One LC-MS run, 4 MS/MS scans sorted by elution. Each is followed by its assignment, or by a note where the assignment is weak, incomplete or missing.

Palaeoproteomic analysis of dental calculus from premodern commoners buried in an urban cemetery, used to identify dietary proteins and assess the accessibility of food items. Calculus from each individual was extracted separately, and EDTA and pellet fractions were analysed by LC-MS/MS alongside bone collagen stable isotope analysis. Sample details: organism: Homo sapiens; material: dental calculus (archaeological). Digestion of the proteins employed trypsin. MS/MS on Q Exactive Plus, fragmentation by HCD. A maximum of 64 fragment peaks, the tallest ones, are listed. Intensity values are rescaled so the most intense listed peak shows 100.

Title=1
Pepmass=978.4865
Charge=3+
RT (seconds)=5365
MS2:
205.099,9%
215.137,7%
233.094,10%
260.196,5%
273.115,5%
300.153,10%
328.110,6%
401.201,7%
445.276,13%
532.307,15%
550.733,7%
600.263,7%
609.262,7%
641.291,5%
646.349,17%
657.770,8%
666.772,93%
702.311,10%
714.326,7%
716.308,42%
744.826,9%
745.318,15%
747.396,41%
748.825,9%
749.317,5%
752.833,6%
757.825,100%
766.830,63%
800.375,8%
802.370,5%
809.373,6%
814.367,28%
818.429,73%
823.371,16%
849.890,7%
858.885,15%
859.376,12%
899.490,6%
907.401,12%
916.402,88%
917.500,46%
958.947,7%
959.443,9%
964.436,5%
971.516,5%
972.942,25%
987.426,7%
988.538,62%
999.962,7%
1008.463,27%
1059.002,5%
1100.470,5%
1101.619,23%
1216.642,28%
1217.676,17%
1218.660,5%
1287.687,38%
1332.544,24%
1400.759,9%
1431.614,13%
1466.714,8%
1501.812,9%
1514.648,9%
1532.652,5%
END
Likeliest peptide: TMTSHRSGETEDVTIADLAVATNSGQIK isolated at M+1
ID confidence: 0.99
Molecular formula: C120H202N36O47S
Share of listed intensity explained: 88%
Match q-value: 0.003
Assigned peaks:
  205.099 a2
  215.137 int(TI)
  233.094 b2
  260.196 y2
  273.115 int(SGQ)
  300.153 int(IAD)
  401.201 y8-NH3++
  445.276 y4
  532.307 y5
  600.263 b11-H2O++
  609.262 b11++
  646.349 y6
  657.770 b12-H2O++
  666.772 b12++
  714.326 b6
  716.308 b13++
  747.396 y7
  757.825 b14-H2O++
  766.830 b14++
  814.367 b15-H2O++
  818.429 y8
  823.371 b15++
  849.890 b16-H2O++
  858.885 b16++
  899.490 y9-H2O
  907.401 b17-H2O++
  916.402 b17++
  917.500 y9
  964.436 b18-NH3++
  971.516 y10-NH3
  972.942 b18++
  987.426 b9
  988.538 y10
  999.962 b19-NH3++
  1008.463 b19++
  1101.619 y11
  1216.642 y12
  1287.687 y13
  1332.544 b12
  1400.759 y14
  1431.614 b13
  1466.714 p++
  1501.812 y15
  1514.648 b14-H2O
  1532.652 b14

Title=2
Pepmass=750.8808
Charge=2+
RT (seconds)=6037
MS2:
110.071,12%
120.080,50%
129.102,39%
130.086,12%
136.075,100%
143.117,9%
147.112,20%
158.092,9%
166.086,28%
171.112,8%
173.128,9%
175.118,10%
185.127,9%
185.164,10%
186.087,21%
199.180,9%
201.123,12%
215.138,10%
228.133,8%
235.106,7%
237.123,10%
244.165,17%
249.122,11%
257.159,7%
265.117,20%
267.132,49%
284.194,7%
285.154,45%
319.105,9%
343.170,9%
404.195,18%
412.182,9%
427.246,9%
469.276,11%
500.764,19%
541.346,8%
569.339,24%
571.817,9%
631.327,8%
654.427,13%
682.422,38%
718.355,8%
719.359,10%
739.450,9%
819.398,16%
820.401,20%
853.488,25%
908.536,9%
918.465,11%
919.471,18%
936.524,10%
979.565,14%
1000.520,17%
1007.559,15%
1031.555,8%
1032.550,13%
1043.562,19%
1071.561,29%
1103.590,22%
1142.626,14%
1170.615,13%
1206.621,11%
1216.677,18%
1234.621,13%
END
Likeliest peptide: ADRLLIGGGM[Oxidation]AYTF
ID confidence: 0.99
Molecular formula: C67H105N17O20S
Share of listed intensity explained: 60%
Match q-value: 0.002
Assigned peaks:
  120.080 F immonium
  136.075 Y immonium
  143.117 int(IG-CO)
  166.086 y1
  171.112 int(IG)
  228.133 int(IGG)
  235.106 int(AY)
  237.123 int(YT-CO)
  249.122 y2-H2O
  265.117 int(YT)
  267.132 y2
  284.194 int(LIG)
  285.154 int(IGGG)
  319.105 int(GGGM[Oxidation])
  343.170 b3
  412.182 y3-H2O
  427.246 b9++
  500.764 b10++
  541.346 a5
  569.339 b5
  654.427 a6
  682.422 b6
  739.450 b7
  853.488 b9
  936.524 b10-CH4SO
  1000.520 b10
  1007.559 b11-CH4SO
  1043.562 a11
  1071.561 b11
  1170.615 b12-CH4SO
  1206.621 a12
  1234.621 b12

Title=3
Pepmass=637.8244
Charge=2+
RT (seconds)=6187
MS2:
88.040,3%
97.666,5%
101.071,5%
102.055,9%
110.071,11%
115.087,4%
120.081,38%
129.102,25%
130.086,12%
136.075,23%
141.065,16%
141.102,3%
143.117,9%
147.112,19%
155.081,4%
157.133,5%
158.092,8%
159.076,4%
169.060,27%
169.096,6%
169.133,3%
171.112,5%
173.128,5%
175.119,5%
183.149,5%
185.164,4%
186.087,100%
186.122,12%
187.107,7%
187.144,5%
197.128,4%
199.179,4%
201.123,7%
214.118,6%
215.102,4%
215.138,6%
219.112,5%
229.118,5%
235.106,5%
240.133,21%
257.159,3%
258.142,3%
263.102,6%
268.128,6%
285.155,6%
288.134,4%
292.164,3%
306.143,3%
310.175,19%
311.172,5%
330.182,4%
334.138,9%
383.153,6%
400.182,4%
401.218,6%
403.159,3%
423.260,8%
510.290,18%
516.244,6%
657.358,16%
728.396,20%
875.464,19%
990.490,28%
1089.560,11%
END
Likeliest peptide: ANVDFAFSLYK
ID confidence: 0.99
Molecular formula: C61H87N13O17
Share of listed intensity explained: 74%
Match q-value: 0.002
Assigned peaks:
  88.040 D immonium
  120.081 F immonium
  129.102 y1-H2O
  130.086 y1-NH3
  136.075 Y immonium
  147.112 y1
  158.092 a2
  169.060 b2-NH3
  173.128 int(SL-CO)
  186.087 b2
  186.122 int(NV-CO)
  187.107 int(VD-CO)
  201.123 int(SL)
  214.118 int(NV)
  215.102 int(VD)
  219.112 int(FA)
  235.106 int(FS)
  257.159 a3
  263.102 int(DF)
  268.128 b3-NH3
  285.155 b3
  288.134 int(AFS-H2O)
  292.164 y2-H2O
  306.143 int(AFS)
  310.175 y2
  334.138 int(DFA)
  383.153 b4-NH3
  400.182 b4
  423.260 y3
  510.290 y4
  657.358 y5
  728.396 y6
  875.464 y7
  990.490 y8
  1089.560 y9

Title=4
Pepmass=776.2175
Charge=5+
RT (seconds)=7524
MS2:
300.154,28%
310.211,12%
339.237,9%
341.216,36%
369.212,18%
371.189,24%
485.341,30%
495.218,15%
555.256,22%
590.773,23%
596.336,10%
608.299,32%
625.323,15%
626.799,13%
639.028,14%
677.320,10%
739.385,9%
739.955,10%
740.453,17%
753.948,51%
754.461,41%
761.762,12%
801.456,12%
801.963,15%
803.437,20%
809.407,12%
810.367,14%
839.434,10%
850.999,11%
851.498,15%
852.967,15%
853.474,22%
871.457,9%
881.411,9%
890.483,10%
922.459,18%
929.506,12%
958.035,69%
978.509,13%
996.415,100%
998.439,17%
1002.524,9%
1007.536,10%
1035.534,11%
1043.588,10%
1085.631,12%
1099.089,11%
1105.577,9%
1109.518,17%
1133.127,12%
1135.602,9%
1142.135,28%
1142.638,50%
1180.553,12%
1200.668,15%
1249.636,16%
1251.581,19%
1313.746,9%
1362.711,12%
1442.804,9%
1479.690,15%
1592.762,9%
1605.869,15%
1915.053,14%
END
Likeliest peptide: HLDDISDDDIAGVNIPTGIPLVYELDEETLKPLKK isolated at M+1
ID confidence: 0.50
Alternatives: HLDDISDDDIAGVN[Deamidated]IPTGIPLVYELDEETLKPLKK (0.05); other (0.45)
A deamidated peptide is hard to tell from a heavier isotope of the unmodified one.
Assigned peaks for the leading candidate:
  300.154 int(DIA)
  310.211 int(PLV)
  339.237 int(LKP)
  341.216 int(IAGV)
  369.212 int(IPTG)
  485.341 y4
  639.028 y16+++
  761.762 y20+++
  803.437 y13++
  852.967 y14++
  853.474 y14++ M+1
  958.035 y16++
  1085.631 y9
  1133.127 y20-H2O++
  1142.135 y20++
  1142.638 y20++ M+1
  1200.668 y10
  1313.746 y11
  1442.804 y12
  1605.869 y13
  1915.053 y16